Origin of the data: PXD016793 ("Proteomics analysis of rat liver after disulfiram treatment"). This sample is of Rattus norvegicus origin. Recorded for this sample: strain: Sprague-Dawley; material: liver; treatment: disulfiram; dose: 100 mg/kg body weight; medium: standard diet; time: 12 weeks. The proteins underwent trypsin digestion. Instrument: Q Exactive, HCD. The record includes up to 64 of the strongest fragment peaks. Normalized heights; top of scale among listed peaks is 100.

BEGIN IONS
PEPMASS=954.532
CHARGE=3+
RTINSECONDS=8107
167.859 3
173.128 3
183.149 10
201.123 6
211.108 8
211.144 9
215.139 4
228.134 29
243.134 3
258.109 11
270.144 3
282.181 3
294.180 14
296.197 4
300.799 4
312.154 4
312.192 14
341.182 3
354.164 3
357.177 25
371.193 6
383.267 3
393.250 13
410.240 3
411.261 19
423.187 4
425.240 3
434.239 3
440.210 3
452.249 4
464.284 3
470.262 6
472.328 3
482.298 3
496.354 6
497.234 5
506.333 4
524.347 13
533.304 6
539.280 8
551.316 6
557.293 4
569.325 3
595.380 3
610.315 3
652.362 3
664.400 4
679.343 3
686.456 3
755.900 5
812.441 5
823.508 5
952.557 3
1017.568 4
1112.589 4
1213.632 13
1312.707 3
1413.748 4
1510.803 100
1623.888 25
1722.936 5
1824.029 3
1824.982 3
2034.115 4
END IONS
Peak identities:
- y(4), 472.328
- y(6), 686.456
- y(7), 823.508
- y(8), 952.557
- y(9), 1112.589
- y(10), 1213.632
- y(11), 1312.707
- y(12), 1413.748
- y(13), 1510.803
- y(13)(2+), 755.900
- y(14), 1623.888
- y(14)(2+), 812.441
- y(15), 1722.936
- y(16), 1824.029
- y(18), 2034.115
- y(18)(2+), 1017.568
- b(2), 228.134
- b(3), 357.177
- b(4), 470.262
- b(5), 557.293
- b(2)-NH3, 211.108
- b(4)-H2O, 452.249
- b(5)-H2O, 539.280
- b(6)-H2O, 652.362
- LS-CO internal, 173.128
- PL-CO internal, 183.149
- LS internal, 201.123
- PL internal, 211.144
- LT internal, 215.139
- EL internal, 243.134
- QE internal, 258.109
- APL internal, 282.181
- PLT-H2O internal, 294.180
- PLT internal, 312.192
- QEL internal, 371.193
- PLTV internal, 411.261
- PLTVL internal, 524.347
First choice: VQELSLSAPLTVLPTVTC(cam)EHTIAILR
Est. probability: 99%
Molecular formula: C127H217N33O39S; Theoretical neutral mass: 2860.5732 Da; Share of listed intensity explained: 78%; Bond coverage: 17 of 25; Protein match: Cystathionine beta-synthase (Cbs, P32232); Order not fixed by the main ion series: V1-Q2, L6-A8, P9-L10, T21-I22, A23-R26